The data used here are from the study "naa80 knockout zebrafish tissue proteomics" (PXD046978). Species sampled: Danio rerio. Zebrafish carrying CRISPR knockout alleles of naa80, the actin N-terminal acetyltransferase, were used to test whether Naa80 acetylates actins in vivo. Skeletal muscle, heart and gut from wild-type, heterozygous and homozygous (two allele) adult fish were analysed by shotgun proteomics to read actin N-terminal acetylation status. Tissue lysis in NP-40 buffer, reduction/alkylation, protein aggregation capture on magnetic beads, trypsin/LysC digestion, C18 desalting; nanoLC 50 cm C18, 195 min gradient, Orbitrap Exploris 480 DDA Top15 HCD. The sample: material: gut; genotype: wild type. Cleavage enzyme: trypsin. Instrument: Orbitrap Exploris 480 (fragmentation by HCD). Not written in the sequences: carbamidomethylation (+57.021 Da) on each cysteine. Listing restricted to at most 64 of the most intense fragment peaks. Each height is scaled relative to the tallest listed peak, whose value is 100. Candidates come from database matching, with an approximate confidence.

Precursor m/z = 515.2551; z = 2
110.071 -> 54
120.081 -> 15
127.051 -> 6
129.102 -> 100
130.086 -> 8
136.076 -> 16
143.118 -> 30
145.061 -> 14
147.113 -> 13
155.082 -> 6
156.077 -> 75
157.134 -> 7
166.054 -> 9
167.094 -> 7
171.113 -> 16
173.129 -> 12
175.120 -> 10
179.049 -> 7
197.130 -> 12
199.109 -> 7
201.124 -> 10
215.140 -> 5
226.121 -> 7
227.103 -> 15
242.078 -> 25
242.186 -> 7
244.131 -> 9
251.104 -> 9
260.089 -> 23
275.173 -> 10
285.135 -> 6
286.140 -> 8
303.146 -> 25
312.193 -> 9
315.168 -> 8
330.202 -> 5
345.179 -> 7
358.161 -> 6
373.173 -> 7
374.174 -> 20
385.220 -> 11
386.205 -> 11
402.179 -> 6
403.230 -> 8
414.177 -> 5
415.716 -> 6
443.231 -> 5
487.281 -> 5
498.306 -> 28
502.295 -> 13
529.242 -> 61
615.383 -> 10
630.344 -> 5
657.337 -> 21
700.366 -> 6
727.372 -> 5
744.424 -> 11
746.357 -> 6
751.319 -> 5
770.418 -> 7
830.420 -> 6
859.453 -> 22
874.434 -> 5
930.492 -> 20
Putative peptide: GSDLKPEFH
Confidence: 0.99
Precursor error: +2.9 ppm
Backbone bonds with an ion: 6 of 8
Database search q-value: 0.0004
Protein: Serine/threonine-protein phosphatase (ppp5c, F6NMN3)
Location: 456-464
Taxon: Danio rerio
Observed mass: 1028.496 Da
Order not shown by the fragments: G1-S2, P6-E7
Ion assignments: imm(H) 110.071 | imm(F) 120.081 | b2-H2O 127.051 | b2 145.061 | y1 156.077 | b3-H2O 242.078 | b3 260.089 | y2-H2O 285.135 | y2 303.146 | a4 345.179 | b4 373.173 | internal-PEF 374.174 | y3-H2O 414.177 | y7++ 443.231 | y4 529.242 | y5 657.337 | b7 727.372 | y6 770.418 | b8 874.434